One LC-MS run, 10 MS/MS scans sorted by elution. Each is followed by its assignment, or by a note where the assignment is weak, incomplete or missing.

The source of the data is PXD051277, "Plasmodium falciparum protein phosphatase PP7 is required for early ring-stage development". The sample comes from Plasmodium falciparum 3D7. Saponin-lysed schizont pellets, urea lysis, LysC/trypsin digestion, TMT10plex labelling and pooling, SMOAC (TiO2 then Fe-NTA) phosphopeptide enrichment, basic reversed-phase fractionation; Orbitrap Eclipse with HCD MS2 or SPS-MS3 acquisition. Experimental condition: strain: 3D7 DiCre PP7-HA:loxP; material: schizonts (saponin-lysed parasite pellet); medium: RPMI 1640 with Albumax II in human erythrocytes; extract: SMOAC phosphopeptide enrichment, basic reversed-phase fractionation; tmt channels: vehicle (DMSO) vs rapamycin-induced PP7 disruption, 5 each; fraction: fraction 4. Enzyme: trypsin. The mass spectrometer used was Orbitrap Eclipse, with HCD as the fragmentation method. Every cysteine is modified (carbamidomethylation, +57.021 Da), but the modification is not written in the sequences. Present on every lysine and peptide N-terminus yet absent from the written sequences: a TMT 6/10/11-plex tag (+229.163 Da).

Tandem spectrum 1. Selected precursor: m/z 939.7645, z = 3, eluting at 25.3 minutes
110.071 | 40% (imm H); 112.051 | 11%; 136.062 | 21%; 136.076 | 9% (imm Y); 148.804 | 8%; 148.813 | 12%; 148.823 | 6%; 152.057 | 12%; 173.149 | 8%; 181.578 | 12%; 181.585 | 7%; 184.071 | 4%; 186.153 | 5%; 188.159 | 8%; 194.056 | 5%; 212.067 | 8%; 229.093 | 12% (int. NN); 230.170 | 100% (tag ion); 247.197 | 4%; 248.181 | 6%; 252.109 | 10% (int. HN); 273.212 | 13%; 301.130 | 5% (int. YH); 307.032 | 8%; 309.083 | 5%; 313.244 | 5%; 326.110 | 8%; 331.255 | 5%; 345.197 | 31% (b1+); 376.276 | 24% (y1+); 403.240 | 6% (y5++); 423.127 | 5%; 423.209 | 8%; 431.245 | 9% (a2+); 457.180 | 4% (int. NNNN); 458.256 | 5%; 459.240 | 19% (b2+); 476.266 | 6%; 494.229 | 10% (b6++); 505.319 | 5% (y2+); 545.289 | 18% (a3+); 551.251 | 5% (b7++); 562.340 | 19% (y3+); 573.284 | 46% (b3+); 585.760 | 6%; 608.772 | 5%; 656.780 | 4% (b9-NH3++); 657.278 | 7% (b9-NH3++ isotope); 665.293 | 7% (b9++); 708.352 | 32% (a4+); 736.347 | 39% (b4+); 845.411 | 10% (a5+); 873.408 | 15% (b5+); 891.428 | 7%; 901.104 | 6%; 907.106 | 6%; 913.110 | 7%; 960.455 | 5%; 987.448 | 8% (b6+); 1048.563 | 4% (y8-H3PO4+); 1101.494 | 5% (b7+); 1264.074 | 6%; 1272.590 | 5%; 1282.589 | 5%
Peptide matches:
1) DNNYHNNNNINNSSS[Phospho]SRGEK selected as M+1 [40%]
2) DNNYHNNNNINNSS[Phospho]SSRGEK selected as M+1 [25%]
3) DNNYHNNNNINNS[Phospho]SSSRGEK selected as M+1 [15%]
4) DNNYHNNNNINNSSSS[Phospho]RGEK selected as M+1 [15%]
Observed mass: 2816.272 Da (M+1 peak)

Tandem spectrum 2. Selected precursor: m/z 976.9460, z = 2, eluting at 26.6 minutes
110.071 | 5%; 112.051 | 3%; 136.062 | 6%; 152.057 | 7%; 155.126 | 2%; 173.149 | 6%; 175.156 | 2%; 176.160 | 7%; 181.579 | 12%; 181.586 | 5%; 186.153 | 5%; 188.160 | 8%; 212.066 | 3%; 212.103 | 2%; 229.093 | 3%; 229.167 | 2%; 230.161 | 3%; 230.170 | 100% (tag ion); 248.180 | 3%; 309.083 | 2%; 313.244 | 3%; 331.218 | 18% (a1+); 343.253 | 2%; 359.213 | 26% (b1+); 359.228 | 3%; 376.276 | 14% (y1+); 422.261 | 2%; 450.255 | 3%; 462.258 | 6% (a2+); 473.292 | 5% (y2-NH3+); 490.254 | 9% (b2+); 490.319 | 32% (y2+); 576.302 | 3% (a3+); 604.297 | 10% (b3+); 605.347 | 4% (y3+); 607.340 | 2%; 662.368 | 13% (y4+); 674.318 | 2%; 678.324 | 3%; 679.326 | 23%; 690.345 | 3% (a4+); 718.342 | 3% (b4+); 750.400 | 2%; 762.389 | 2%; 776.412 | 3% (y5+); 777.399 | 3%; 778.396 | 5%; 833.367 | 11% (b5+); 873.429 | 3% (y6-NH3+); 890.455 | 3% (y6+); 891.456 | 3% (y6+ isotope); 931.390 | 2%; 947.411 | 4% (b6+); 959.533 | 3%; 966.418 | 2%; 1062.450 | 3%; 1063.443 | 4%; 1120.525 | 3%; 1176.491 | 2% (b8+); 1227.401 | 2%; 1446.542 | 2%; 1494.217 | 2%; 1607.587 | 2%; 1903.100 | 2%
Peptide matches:
1) EMNNDNN[Deamidated]NNGDNK selected as M+1 [85%]
2) another sequence or form [15%]
Observed mass: 1951.877 Da (M+1 peak)
Order taken from the database: none

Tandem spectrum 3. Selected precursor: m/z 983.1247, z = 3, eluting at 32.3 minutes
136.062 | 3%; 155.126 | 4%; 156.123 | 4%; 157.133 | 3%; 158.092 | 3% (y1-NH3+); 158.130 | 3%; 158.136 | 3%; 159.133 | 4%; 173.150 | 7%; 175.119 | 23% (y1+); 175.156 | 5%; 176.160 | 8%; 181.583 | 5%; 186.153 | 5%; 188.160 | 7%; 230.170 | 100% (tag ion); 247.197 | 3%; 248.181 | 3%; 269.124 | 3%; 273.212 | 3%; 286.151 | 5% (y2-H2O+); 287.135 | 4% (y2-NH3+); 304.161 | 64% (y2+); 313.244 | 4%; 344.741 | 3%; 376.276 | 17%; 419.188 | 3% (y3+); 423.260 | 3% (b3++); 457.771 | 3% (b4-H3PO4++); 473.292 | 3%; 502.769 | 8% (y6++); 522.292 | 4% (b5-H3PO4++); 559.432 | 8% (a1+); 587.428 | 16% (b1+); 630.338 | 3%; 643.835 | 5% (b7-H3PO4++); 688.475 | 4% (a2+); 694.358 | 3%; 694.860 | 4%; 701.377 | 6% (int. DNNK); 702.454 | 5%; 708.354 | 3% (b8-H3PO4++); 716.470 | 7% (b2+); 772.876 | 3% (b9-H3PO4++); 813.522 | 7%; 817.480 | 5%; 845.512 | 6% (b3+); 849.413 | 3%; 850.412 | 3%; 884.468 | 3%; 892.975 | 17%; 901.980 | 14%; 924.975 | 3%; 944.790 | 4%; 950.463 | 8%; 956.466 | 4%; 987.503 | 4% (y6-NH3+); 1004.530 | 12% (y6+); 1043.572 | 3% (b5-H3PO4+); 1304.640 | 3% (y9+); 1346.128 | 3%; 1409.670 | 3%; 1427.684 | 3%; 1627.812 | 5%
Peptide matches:
1) KEES[Phospho]EENEENADNNKDER selected as M+1 [99%]
Observed mass: 2946.352 Da (M+1 peak)
Order taken from the database: S4-E9, N10-D12, N13-K15

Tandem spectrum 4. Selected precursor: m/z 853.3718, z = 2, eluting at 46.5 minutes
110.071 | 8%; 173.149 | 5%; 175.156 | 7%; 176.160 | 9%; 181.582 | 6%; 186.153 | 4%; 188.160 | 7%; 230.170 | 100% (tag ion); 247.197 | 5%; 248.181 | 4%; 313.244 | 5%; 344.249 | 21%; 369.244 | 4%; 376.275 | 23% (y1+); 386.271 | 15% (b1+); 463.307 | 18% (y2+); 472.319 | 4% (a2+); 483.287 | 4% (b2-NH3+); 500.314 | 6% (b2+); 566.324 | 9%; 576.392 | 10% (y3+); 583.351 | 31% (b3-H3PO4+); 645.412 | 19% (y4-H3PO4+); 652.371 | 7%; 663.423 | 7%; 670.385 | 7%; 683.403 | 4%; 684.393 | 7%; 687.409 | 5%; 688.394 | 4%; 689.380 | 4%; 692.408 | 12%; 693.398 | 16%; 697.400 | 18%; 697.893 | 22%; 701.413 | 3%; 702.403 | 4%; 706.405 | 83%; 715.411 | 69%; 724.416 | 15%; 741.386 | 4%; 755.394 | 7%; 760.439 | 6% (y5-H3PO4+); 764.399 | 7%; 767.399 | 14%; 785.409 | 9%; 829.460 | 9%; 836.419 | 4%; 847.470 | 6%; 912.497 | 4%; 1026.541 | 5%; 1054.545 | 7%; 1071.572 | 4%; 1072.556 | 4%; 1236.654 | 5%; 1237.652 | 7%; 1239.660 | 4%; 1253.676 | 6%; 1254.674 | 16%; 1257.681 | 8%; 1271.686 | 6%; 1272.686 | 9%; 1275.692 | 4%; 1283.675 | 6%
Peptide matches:
1) RNT[Phospho]S[Phospho]DS[Phospho]LSK [95%]
Observed mass: 1704.729 Da
Order taken from the database: T3-S6

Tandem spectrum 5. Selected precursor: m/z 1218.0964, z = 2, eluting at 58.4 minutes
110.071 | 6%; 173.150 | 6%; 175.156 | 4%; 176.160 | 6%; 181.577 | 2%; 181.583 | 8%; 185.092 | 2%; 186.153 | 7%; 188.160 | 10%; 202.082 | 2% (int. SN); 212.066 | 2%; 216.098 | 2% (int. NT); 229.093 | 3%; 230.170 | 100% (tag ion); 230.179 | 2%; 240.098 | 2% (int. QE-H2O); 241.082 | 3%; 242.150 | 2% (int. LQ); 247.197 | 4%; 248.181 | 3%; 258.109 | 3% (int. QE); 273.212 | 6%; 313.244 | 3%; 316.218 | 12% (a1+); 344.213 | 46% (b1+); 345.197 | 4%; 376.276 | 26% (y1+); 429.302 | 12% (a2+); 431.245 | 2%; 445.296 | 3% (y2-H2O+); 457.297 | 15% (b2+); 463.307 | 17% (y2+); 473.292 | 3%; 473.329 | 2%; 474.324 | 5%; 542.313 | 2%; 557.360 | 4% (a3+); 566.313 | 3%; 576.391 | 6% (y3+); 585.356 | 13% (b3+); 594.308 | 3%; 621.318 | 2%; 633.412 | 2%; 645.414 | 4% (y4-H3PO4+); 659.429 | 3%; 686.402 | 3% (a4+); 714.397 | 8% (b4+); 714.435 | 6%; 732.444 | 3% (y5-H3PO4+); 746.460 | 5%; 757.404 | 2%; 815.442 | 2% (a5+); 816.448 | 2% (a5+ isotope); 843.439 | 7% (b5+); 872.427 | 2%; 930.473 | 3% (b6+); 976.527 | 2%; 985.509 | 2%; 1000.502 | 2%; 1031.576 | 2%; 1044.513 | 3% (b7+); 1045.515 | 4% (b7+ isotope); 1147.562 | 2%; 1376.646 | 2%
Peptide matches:
1) NLQEESNTTEQTSS[Phospho]LSK selected as M+1 [65%]
2) NLQEESNTTEQTS[Phospho]SLSK selected as M+1 [20%]
Observed mass: 2434.178 Da (M+1 peak)

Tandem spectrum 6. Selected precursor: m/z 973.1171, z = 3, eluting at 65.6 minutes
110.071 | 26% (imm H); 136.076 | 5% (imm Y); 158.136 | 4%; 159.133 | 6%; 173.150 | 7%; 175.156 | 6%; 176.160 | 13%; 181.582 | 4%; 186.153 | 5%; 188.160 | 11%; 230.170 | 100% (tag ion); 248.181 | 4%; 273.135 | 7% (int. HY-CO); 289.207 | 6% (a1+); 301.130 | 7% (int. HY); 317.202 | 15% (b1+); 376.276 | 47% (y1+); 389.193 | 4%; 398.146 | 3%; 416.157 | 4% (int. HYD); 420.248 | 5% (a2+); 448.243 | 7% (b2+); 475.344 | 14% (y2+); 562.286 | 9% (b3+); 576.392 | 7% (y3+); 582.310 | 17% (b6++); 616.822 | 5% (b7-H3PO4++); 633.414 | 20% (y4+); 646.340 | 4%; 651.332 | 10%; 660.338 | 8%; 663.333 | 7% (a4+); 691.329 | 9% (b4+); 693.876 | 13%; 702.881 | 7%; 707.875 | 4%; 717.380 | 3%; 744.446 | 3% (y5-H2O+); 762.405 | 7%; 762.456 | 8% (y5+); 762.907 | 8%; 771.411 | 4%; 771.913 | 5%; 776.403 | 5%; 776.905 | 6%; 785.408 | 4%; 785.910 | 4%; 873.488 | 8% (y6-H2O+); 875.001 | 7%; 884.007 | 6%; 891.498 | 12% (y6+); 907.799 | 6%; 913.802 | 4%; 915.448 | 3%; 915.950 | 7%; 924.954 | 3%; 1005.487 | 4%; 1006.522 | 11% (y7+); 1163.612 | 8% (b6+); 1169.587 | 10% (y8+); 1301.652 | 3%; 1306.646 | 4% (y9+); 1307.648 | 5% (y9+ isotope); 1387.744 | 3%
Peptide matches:
1) SMNEKDS[Phospho]S[Phospho]IHYDEEGTVK selected as M+1 [60%]
2) SMNEKDS[Phospho]SIHY[Phospho]DEEGTVK selected as M+1 [35%]
Observed mass: 2916.329 Da (M+1 peak)

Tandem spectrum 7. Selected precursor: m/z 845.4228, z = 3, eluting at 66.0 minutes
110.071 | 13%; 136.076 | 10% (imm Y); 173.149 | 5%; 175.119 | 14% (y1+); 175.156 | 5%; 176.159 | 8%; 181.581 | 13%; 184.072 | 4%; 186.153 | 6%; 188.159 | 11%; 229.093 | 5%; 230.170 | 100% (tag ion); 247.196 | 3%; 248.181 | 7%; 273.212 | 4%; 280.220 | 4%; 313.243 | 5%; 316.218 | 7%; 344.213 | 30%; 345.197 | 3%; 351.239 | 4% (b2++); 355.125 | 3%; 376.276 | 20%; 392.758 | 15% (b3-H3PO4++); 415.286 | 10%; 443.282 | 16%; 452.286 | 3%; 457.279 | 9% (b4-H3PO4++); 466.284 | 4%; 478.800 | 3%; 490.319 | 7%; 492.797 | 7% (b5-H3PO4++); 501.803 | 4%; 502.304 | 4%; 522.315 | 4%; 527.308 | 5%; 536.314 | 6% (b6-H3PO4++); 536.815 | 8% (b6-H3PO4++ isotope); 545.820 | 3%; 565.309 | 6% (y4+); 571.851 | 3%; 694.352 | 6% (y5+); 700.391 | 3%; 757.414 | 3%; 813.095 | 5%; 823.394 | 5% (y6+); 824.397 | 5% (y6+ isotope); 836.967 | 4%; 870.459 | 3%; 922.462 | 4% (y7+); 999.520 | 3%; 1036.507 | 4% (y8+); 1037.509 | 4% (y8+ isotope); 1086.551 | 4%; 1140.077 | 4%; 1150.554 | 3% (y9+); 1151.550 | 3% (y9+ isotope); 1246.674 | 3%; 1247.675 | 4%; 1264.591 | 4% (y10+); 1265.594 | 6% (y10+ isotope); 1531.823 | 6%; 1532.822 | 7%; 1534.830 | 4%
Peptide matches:
1) KNT[Phospho]EASVNNNVEENYLR selected as M+2 [90%]
2) KNTEAS[Phospho]VNNNVEENYLR selected as M+2 [10%]
Observed mass: 2533.247 Da (M+2 peak)
Order taken from the database: K1-N2, T3-V7, N14-L16

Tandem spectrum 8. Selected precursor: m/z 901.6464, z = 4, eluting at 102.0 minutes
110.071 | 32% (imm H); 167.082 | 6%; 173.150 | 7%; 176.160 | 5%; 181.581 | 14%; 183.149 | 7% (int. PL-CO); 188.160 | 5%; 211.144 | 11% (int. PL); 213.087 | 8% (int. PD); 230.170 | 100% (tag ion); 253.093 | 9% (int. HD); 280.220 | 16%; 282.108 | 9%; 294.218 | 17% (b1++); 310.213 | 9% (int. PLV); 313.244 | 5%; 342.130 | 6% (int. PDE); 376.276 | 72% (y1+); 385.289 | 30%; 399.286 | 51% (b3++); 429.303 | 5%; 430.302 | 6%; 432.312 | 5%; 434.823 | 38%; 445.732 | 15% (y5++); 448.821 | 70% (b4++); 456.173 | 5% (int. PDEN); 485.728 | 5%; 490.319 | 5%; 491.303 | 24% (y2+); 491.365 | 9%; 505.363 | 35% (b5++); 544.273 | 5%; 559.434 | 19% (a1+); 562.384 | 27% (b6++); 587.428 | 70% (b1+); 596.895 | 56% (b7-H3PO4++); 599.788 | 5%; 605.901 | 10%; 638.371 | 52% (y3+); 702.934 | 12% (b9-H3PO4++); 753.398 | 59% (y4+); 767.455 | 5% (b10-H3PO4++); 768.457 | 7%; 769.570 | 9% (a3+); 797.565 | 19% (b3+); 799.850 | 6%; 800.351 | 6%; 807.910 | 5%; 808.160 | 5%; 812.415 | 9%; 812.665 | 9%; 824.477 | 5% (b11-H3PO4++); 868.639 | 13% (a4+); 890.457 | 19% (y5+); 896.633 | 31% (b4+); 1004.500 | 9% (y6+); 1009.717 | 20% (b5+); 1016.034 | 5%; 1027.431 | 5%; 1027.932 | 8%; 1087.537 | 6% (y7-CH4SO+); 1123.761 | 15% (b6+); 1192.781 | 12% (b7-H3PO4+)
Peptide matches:
1) KPLVINS[Phospho]PDENS[Phospho]ES[Phospho]DEM[Oxidation]NHDFDK [98%]
Observed mass: 3602.556 Da
Order taken from the database: P2-L3, S7-M17

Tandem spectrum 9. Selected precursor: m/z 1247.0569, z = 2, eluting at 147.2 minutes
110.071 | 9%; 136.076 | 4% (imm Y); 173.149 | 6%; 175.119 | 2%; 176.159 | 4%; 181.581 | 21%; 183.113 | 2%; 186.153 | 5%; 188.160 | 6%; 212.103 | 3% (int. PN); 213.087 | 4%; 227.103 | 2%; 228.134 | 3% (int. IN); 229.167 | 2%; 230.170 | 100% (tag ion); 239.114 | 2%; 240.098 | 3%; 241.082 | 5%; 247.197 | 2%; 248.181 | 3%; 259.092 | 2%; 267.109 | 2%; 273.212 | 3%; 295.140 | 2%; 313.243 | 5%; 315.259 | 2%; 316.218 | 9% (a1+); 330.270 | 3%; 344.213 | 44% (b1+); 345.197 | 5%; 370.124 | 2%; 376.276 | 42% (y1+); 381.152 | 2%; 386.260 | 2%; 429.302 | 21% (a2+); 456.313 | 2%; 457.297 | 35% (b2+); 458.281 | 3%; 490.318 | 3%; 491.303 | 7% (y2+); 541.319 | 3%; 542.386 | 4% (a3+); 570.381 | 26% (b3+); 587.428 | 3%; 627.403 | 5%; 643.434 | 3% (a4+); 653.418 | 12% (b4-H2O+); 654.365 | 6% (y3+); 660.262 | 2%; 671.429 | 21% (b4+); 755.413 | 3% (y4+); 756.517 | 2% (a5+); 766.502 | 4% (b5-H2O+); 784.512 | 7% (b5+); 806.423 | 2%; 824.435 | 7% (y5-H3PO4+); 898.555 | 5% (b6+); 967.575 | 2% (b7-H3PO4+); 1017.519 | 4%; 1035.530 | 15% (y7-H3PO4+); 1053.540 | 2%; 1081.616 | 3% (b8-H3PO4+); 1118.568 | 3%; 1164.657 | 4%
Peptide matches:
1) NILTINS[Phospho]NT[Phospho]PNS[Phospho]TYDK [95%]
Observed mass: 2492.099 Da
Order taken from the database: S7-S12

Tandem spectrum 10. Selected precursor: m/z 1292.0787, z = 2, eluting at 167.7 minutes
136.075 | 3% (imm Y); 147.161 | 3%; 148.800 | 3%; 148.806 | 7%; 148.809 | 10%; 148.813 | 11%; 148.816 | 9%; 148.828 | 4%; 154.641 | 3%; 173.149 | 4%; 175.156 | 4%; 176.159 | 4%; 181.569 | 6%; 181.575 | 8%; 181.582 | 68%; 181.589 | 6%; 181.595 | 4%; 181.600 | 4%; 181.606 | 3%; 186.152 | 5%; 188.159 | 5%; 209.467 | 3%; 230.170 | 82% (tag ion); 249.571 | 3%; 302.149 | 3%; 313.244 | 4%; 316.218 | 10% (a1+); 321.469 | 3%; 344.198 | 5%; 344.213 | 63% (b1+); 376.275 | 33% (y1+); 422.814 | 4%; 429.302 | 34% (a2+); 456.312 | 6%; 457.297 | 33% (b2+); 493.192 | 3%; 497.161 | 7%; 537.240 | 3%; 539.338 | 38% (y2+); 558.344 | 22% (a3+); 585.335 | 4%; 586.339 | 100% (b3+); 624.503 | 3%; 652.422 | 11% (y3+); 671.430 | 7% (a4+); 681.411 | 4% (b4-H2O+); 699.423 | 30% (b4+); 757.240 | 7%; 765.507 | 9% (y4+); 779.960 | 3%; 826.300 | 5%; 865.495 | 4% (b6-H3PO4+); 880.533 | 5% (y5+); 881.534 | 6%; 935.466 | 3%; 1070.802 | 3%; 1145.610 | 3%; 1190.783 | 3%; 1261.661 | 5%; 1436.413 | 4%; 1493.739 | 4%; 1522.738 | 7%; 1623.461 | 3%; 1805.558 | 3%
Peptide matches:
1) NIELPS[Phospho]Y[Phospho]SS[Phospho]NEDLIYK [30%]
2) NIELPS[Phospho]Y[Phospho]S[Phospho]SNEDLIYK [25%]
3) NIELPS[Phospho]YS[Phospho]S[Phospho]NEDLIYK [25%]
4) NIELPSY[Phospho]S[Phospho]S[Phospho]NEDLIYK [15%]
Observed mass: 2582.143 Da